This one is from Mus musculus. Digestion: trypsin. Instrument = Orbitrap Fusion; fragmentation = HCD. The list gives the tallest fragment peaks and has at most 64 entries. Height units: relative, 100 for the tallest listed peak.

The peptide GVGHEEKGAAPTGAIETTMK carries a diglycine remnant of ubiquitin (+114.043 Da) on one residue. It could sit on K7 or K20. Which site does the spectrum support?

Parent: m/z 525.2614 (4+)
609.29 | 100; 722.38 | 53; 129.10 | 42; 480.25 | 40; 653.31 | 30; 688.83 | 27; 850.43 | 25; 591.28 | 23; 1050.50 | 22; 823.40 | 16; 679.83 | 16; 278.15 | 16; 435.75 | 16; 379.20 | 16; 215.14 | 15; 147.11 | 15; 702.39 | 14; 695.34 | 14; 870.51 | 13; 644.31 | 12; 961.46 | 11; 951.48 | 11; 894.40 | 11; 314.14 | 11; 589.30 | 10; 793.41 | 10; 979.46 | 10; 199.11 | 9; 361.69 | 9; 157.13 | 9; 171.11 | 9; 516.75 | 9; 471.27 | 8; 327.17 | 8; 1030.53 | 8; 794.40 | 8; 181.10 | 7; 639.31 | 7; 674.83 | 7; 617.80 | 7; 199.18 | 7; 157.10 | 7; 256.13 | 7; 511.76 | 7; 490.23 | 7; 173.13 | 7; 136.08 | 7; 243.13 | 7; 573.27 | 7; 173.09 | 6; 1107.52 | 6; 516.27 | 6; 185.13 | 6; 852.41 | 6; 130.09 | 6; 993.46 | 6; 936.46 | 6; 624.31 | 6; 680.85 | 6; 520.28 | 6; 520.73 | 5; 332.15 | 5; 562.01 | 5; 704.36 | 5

The modification is assigned to K7: GVGHEEK(gg)GAAPTGAIETTMK. Placement on K7 fits y4 at 480.25, y5 at 609.29 and y6 at 722.38; placement on K20 does not.

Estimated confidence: firm
Ion assignments: y5 = 609.29 | y6 = 722.38 | a2 = 129.10 | y4 = 480.25 | b13²⁺ = 653.31 | b14²⁺ = 688.83 | y8 = 850.43 | y5-H2O = 591.28 | b10 = 1050.50 | b14-H2O²⁺ = 679.83 | y2 = 278.15 | y3 = 379.20 | int(IE-CO) = 215.14 | y1 = 147.11 | b13-H2O²⁺ = 644.31 | y9 = 951.48 | int(ETT-H2O) = 314.14 | y7 = 793.41 | b9 = 979.46 | int(PT) = 199.11 | y6²⁺ = 361.69 | int(AI-CO) = 157.13 | int(PT-CO) = 171.11 | b10-H2O²⁺ = 516.75 | int(APTG) = 327.17 | y10-H2O = 1030.53 | y3-H2O²⁺ = 181.10 | b2 = 157.10 | int(PTG) = 256.13 | b9²⁺ = 490.23 | int(IE) = 243.13 | int(AI) = 185.13 | y1-NH3 = 130.09 | int(ETT) = 332.15 | y6-H2O = 704.36